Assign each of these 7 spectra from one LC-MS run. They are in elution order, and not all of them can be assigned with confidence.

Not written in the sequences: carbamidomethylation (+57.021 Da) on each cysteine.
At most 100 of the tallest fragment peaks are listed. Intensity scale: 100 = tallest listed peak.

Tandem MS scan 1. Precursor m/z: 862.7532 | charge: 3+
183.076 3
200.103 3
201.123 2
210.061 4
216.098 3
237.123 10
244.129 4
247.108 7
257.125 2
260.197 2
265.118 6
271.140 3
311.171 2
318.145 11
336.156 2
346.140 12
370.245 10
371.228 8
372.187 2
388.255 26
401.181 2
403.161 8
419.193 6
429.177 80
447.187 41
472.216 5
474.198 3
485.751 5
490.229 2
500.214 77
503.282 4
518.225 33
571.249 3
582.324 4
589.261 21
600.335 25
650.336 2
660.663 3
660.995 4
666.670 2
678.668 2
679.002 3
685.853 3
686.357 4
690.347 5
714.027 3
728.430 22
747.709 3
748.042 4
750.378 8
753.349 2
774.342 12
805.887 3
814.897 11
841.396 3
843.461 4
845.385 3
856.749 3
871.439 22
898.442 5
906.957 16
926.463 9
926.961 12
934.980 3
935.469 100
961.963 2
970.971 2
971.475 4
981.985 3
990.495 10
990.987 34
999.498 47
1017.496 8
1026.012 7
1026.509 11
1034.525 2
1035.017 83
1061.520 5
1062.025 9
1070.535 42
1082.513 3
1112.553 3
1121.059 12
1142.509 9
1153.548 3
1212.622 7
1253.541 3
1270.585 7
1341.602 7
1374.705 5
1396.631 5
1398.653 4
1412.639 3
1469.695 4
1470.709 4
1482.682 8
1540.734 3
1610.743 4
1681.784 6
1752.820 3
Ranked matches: unknown

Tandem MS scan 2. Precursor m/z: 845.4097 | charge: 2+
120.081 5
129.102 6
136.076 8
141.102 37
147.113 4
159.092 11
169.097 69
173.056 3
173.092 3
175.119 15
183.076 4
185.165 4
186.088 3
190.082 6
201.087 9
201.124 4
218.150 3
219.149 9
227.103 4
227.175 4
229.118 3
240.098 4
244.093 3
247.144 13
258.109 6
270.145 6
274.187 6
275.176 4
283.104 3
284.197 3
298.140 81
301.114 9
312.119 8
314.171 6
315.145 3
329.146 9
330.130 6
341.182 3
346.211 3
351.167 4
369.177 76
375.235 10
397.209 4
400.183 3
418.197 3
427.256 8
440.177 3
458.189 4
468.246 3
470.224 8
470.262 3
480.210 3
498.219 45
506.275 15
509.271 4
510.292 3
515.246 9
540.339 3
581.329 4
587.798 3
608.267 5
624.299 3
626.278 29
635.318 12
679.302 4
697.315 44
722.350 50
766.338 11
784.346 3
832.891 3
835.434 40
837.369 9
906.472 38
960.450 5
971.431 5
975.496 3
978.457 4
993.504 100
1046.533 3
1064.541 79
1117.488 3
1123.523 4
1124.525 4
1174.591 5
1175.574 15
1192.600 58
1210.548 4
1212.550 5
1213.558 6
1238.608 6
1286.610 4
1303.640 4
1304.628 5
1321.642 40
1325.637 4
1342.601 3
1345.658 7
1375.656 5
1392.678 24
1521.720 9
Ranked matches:
- [Delta:H(2)C(2)]-AAEAEQASALSEMTVR (prob. 85%)
Calculated monoisotopic mass: 1688.8039 Da | Error: +0.5 ppm
Annotation:
* 141.102 = a2
* 169.097 = b2
* 173.092 = internal-AE-CO
* 175.119 = y1
* 183.076 = internal-AE-H2O
* 201.087 = internal-AE
* 201.124 = internal-LS
* 240.098 = internal-EQ-H2O
* 258.109 = internal-EQ
* 270.145 = a3
* 274.187 = y2
* 298.140 = b3
* 312.119 = internal-EAE-H2O
* 329.146 = internal-AEQ
* 330.130 = internal-EAE
* 341.182 = a4
* 351.167 = b4-H2O
* 369.177 = b4
* 375.235 = y3
* 400.183 = internal-AEQA
* 458.189 = internal-EAEQ
* 470.224 = a5
* 480.210 = b5-H2O
* 498.219 = b5
* 506.275 = y4
* 587.798 = y11-H2O^2
* 608.267 = b6-H2O
* 626.278 = b6
* 635.318 = y5
* 679.302 = b7-H2O
* 697.315 = b7
* 722.350 = y6
* 766.338 = b8-H2O
* 784.346 = b8
* 835.434 = y7
* 837.369 = b9-H2O
* 906.472 = y8
* 975.496 = y9-H2O
* 993.504 = y9
* 1046.533 = y10-H2O
* 1064.541 = y10
* 1174.591 = y11-H2O
* 1175.574 = y11-NH3
* 1192.600 = y11
* 1303.640 = y12-H2O
* 1321.642 = y12
* 1375.656 = y13-NH3
* 1392.678 = y13
* 1521.720 = y14

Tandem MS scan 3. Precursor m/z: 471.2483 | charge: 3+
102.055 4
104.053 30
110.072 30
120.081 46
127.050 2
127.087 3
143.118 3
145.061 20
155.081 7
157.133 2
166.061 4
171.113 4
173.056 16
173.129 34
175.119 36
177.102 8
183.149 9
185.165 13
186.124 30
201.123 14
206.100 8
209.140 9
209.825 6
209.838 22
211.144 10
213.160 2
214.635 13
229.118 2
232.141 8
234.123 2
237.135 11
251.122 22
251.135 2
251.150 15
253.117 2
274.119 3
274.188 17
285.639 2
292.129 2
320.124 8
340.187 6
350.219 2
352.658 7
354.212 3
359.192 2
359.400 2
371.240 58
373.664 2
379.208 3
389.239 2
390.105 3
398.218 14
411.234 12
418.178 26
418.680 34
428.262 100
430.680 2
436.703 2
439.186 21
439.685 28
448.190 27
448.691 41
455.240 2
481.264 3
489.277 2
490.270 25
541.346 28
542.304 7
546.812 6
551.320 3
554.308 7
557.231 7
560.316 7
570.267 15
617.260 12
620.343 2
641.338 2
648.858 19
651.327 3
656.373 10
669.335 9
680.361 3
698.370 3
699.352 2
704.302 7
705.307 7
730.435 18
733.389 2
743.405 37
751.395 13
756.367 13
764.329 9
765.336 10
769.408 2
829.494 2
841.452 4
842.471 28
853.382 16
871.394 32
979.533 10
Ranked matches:
- N[Deamidated]GFIHVSDLGPVR (prob. 99%)
Calculated monoisotopic mass: 1410.7256 Da | Error: -1.8 ppm
Annotation:
* 110.072 = imm. H
* 120.081 = imm. F
* 127.087 = internal-GP-CO
* 143.118 = internal-LG-CO
* 145.061 = a2
* 155.081 = internal-GP
* 171.113 = internal-LG
* 173.056 = b2
* 175.119 = y1
* 186.124 = y3^2
* 201.123 = internal-DL-CO
* 209.140 = internal-HV-CO
* 214.635 = y4^2
* 229.118 = internal-DL
* 237.135 = internal-HV
* 251.150 = internal-IH
* 274.188 = y2
* 285.639 = b5^2
* 292.129 = a3
* 320.124 = b3
* 350.219 = internal-IHV
* 354.212 = y3-NH3
* 371.240 = y3
* 398.218 = internal-FIH
* 411.234 = y4-NH3
* 428.262 = y4
* 455.240 = internal-GFIH
* 481.264 = y9-H2O^2
* 490.270 = y9^2
* 541.346 = y5
* 546.812 = y10^2
* 570.267 = b5
* 620.343 = y11^2
* 641.338 = a6
* 648.858 = y12^2
* 651.327 = b6-H2O
* 656.373 = y6
* 669.335 = b6
* 743.405 = y7
* 756.367 = b7
* 842.471 = y8
* 853.382 = b8-H2O
* 871.394 = b8
* 979.533 = y9

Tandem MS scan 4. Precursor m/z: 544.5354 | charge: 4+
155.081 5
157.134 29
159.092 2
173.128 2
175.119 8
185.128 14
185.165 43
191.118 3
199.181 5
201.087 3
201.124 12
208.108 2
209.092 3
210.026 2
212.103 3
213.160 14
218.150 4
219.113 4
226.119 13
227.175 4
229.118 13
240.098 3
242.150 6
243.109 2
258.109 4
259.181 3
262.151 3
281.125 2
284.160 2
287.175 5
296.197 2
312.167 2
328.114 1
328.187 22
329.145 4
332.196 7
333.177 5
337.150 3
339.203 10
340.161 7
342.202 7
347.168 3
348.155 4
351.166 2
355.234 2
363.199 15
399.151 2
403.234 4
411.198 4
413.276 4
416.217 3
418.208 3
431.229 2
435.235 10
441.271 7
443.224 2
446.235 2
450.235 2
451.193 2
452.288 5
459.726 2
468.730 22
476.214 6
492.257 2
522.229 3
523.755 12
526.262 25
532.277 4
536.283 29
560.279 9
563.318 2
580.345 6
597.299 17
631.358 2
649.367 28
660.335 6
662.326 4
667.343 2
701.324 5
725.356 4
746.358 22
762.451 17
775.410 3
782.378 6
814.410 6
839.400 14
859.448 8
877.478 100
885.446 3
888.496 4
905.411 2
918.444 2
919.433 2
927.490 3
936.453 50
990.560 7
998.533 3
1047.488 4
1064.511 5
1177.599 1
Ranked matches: no reliable match

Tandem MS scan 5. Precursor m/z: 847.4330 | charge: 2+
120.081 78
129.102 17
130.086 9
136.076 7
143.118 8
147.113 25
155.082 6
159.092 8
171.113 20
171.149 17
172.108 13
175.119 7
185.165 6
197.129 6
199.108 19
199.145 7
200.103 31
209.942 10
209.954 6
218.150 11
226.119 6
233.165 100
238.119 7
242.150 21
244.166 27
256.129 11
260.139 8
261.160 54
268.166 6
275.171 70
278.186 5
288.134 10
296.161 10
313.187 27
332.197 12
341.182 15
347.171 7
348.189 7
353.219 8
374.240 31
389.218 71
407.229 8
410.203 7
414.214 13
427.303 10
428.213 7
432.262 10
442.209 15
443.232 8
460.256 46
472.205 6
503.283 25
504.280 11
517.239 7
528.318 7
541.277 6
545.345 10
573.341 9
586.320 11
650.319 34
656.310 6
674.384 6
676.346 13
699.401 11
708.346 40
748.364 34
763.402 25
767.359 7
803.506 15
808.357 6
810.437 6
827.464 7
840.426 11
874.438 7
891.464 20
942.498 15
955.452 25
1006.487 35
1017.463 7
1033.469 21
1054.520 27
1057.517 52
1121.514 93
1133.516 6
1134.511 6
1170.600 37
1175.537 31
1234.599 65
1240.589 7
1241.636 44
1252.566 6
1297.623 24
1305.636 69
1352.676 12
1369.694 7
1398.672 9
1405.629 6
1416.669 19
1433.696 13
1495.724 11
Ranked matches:
- FLQALDDQLM[Oxidation]EVGAK (prob. 90%)
Calculated monoisotopic mass: 1692.8393 Da | Error: +7.2 ppm
Annotation:
* 120.081 = imm. F
* 129.102 = y1-H2O
* 130.086 = y1-NH3
* 147.113 = y1
* 172.108 = internal-QA-CO
* 200.103 = internal-QA
* 218.150 = y2
* 233.165 = a2
* 242.150 = internal-LQ
* 261.160 = b2
* 275.171 = y3
* 313.187 = internal-LQA
* 374.240 = y4
* 389.218 = b3
* 428.213 = internal-QALD
* 432.262 = a4
* 443.232 = b4-NH3
* 460.256 = b4
* 472.205 = internal-LDDQ
* 503.283 = y5
* 545.345 = a5
* 573.341 = b5
* 586.320 = y6-CH4SO
* 650.319 = y6
* 699.401 = y7-CH4SO
* 708.346 = y13-H2O^2
* 763.402 = y7
* 827.464 = y8-CH4SO
* 874.438 = y8-NH3
* 891.464 = y8
* 1006.487 = y9
* 1057.517 = y10-CH4SO
* 1121.514 = y10
* 1170.600 = y11-CH4SO
* 1234.599 = y11
* 1241.636 = y12-CH4SO
* 1305.636 = y12
* 1369.694 = y13-CH4SO
* 1416.669 = y13-NH3
* 1433.696 = y13

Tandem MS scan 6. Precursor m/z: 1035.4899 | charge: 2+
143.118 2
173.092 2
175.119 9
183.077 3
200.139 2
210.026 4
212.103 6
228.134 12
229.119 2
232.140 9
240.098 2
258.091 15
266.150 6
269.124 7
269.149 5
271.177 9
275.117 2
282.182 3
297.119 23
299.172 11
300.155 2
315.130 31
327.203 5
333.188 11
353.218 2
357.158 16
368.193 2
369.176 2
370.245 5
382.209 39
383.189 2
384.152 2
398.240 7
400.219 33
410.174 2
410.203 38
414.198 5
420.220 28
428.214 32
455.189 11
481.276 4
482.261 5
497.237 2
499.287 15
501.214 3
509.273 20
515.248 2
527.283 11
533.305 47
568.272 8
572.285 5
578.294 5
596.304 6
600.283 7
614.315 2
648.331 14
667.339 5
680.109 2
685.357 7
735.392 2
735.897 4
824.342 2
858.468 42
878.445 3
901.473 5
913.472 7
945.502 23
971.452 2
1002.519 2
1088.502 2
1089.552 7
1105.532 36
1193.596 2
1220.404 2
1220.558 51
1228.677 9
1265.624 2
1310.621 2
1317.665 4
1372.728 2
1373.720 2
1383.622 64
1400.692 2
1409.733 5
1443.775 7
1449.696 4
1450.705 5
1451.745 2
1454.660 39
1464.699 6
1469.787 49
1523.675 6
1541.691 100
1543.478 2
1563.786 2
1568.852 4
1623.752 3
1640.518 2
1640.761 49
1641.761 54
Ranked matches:
- EAGGIVSAYDCSPLDLSTGR via the M+2 peak (prob. 99%)
Calculated monoisotopic mass: 2066.9579 Da
Annotation:
* 173.092 = a2
* 175.119 = y1
* 183.077 = b2-H2O
* 228.134 = internal-GGI
* 229.119 = internal-LD
* 232.140 = y2
* 240.098 = b3-H2O
* 297.119 = b4-H2O
* 299.172 = internal-AGGI
* 315.130 = b4
* 327.203 = internal-GGIV
* 333.188 = y3
* 400.219 = a5
* 410.203 = b5-H2O
* 420.220 = y4
* 428.214 = b5
* 499.287 = a6
* 509.273 = b6-H2O
* 527.283 = b6
* 533.305 = y5
* 596.304 = b7-H2O
* 614.315 = b7
* 648.331 = y6
* 667.339 = b8-H2O
* 685.357 = b8
* 858.468 = y8
* 945.502 = y9
* 1088.502 = y10-NH3
* 1105.532 = y10
* 1220.558 = y11
* 1383.622 = y12
* 1454.660 = y13
* 1523.675 = y14-H2O
* 1541.691 = y14
* 1640.761 = y15
* 1641.761 = y15 iso1

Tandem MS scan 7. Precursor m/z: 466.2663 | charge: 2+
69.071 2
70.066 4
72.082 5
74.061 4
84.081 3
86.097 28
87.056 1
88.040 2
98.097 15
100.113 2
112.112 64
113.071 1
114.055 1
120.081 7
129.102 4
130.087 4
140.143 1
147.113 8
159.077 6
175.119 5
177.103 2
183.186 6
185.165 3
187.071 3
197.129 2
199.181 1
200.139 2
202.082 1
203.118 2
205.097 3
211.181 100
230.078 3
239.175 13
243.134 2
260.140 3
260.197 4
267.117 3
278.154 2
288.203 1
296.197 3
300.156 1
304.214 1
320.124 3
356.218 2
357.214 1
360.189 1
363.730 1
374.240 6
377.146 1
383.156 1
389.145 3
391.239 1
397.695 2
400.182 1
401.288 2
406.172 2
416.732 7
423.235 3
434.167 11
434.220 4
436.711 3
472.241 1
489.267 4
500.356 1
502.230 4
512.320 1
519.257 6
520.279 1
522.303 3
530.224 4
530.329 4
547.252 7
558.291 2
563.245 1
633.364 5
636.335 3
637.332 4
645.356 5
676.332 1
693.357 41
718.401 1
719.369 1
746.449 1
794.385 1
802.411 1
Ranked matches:
- [Delta:H(2)C(2)]-VIGFDNIK (prob. 75%)
Annotation:
* 72.082 = imm. V
* 84.081 = imm. K-NH3
* 86.097 = imm. L/I
* 87.056 = imm. N
* 88.040 = imm. D
* 98.097 = a1
* 120.081 = imm. F
* 129.102 = y1-H2O
* 130.087 = y1-NH3
* 147.113 = y1
* 177.103 = internal-GF-CO
* 202.082 = internal-DN-CO
* 205.097 = internal-GF
* 211.181 = a2
* 230.078 = internal-DN
* 239.175 = b2
* 260.197 = y2
* 296.197 = b3
* 320.124 = internal-GFD
* 357.214 = y3-NH3
* 374.240 = y3
* 377.146 = internal-FDN
* 434.167 = internal-GFDN
* 472.241 = y4-NH3
* 489.267 = y4
* 558.291 = b5
* 636.335 = y5
* 676.332 = y6-NH3
* 693.357 = y6

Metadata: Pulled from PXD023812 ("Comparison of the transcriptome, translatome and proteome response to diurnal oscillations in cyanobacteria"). The sample was prepared from Synechocystis sp. PCC 6803 substr. GT-I. Bead-beating lysis in 8 M urea/TEAB, DTT/CAA reduction-alkylation, Lys-C then trypsin digestion, C18 Sep-Pak cleanup; nanoLC on 50 cm C18 column, 90 min gradient, Q Exactive HF data-dependent Top 8 acquisition. Sample details: strain: PCC 6803 substrain GT-I; material: cells; medium: BG-11; setting: turbidostat photobioreactor, artificial day-night light regime, 7% CO2. Protein digestion was performed with trypsin. Data were collected with HCD fragmentation on Q Exactive HF.